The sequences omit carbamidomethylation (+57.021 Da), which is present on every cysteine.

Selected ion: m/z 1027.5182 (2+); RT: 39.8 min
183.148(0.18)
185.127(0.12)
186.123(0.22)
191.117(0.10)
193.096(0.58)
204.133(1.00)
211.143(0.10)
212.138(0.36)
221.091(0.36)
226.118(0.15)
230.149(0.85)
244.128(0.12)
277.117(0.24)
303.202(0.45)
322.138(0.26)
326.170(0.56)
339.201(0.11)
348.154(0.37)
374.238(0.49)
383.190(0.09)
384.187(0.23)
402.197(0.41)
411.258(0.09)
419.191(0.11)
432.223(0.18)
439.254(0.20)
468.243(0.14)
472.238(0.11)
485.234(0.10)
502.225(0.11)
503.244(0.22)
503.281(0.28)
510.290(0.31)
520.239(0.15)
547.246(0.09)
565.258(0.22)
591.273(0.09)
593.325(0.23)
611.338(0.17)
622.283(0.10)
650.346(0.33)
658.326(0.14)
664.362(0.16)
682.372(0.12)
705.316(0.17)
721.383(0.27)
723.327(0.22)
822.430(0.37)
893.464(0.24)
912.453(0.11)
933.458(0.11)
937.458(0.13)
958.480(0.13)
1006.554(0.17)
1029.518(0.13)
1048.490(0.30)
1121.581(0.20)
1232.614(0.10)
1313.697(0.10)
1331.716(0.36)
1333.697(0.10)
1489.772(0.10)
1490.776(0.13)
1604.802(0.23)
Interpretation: GYTKN(deam)GTPIDLATAFEAVGK (confidence 0.99)
Modified residues: deamidation on N5
Molecular formula: C92H144N22O31
Monoisotopic mass: 2053.0368 Da
Precursor error: -7.3 ppm
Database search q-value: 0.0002
Species: Flavobacterium johnsoniae
Stretches of unproven order: G1-Y2, P8-I9, G19-K20
Matched peaks: internal PI-CO = 183.148; internal LA = 185.127; y2-H2O = 186.123; a2 = 193.096; y2 = 204.133; internal PI = 211.143; internal TK-H2O = 212.138; b2 = 221.091; internal TK = 230.149; internal KN(deam) = 244.128; internal FE = 277.117; y3 = 303.202; b3 = 322.138; internal PID = 326.170; internal AFE = 348.154; y4 = 374.238; internal TKN(deam)G = 402.197; internal AFEA = 419.191; b4-H2O = 432.223; internal PIDL = 439.254; y5 = 503.281; internal PIDLA = 510.290; b5-H2O = 547.246; b5 = 565.258; internal PIDLAT = 611.338; b6 = 622.283; y6 = 650.346; b13-H2O^2 = 658.326; b7-H2O = 705.316; y7 = 721.383; b7 = 723.327; y8 = 822.430; y9 = 893.464; b9 = 933.458; y10 = 1006.554; b10 = 1048.490; y11 = 1121.581; b12 = 1232.614; y13-H2O = 1313.697; y13 = 1331.716; y15 = 1489.772; y15+i = 1490.776; y16 = 1604.802

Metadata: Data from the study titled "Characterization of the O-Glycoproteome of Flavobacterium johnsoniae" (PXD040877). Sample from Flavobacterium johnsoniae UW101. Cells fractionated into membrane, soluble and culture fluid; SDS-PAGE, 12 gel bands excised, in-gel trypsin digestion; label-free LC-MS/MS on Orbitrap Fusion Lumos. Experimental condition: strain: UW101; material: soluble fraction; extract: SDS-PAGE gel bands, trypsin digest. Proteins were subjected to digestion with trypsin. The data come from Orbitrap Fusion Lumos.